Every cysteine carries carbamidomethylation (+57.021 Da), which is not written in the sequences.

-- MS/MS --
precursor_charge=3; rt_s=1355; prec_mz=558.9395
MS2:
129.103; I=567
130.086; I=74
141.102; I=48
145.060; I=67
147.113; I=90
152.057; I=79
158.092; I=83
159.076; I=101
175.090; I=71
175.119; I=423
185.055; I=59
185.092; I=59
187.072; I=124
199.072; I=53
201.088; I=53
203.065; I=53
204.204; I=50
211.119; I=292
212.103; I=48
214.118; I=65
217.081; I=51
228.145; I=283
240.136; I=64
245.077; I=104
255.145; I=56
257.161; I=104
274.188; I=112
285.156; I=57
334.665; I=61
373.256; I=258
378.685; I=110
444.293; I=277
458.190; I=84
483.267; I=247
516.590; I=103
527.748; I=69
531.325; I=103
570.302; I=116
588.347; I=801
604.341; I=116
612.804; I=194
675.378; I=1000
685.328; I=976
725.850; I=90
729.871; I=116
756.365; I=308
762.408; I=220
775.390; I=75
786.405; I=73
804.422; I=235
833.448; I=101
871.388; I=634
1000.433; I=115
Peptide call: ARPSASDADESGSAVVR, probability 0.99
Calculated monoisotopic mass: 1673.7969 Da | Error: -0.1 ppm | Backbone bonds with an ion: 13 of 16 | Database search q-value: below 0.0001 | Source protein: Uncharacterized protein (PANT1444_LOCUS7040, A0A7S0HHF4) | Residues: 119-135 | Stretches of unproven order: A1-R2, P3-A5
Fragment annotation: 145.06: SG internal | 158.09: y1-NH3 | 159.08: SA internal | 175.12: y1 | 185.06: SD-H2O internal | 185.09: PS internal | 187.07: DA internal | 199.07: ES-H2O internal | 203.07: SD internal | 211.12: b2-NH3 | 217.08: ES internal | 228.15: b2 | 245.08: DE internal | 257.16: y2-NH3 | 274.19: y2 | 373.26: y3 | 378.69: b8^2+ | 444.29: y4 | 458.19: PSASD internal | 483.27: b5 | 531.33: y5 | 570.30: b6 | 588.35: y6 | 675.38: y7 | 685.33: b7 | 756.37: b8 | 786.41: y8-H2O | 804.42: y8 | 871.39: b9 | 1000.43: b10

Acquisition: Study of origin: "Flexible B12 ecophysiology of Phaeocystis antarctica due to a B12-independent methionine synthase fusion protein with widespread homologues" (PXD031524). Species sampled: Phaeocystis antarctica. Protease: trypsin. The mass spectrometer used for acquisition was Q Exactive.